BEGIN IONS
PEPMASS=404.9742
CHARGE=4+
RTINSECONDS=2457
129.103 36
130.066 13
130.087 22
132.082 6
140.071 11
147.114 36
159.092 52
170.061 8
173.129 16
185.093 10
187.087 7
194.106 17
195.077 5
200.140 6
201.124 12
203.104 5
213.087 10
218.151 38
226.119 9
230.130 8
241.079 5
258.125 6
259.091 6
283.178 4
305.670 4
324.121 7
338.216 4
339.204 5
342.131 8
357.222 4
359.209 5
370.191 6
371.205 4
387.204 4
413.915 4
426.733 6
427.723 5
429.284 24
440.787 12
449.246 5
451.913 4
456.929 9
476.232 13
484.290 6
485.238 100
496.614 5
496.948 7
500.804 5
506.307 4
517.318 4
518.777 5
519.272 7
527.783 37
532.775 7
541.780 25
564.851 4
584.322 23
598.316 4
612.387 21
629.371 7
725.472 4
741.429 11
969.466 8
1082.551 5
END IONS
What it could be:
* ETEEKVRDLLWAK, 0.99
PTMs: none | Precursor mass error: +6.6 ppm | Share of listed intensity explained: 58% | Protein match: Torsin-1A-interacting protein 2 (TOR1AIP2, Q8NFQ8) | Location: 413-425 | Precursor neutral mass: 1615.868 Da
Ions assigned:
129.103	y1-H2O
130.087	y1-NH3
147.114	y1
159.092	immonium W
194.106	y3-NH3++
200.140	y2-H2O
201.124	y2-NH3
203.104	a2
213.087	b2-H2O
218.151	y2
230.130	int WA-CO
258.125	int WA
259.091	int EE
342.131	b3-H2O
371.205	int VRD
387.204	y3-NH3
427.723	b7-H2O++
484.290	int VRDL
485.238	b8-H2O++
496.614	y12+++
496.948	y12+++ isotope
500.804	y8++
517.318	y4
541.780	b9-H2O++
564.851	y9++
598.316	b10-H2O++
629.371	y10++
969.466	b8-H2O
1082.551	b9-H2O

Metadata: The specimen is from Homo sapiens. The digest was prepared with trypsin. Fragmentation was done with HCD.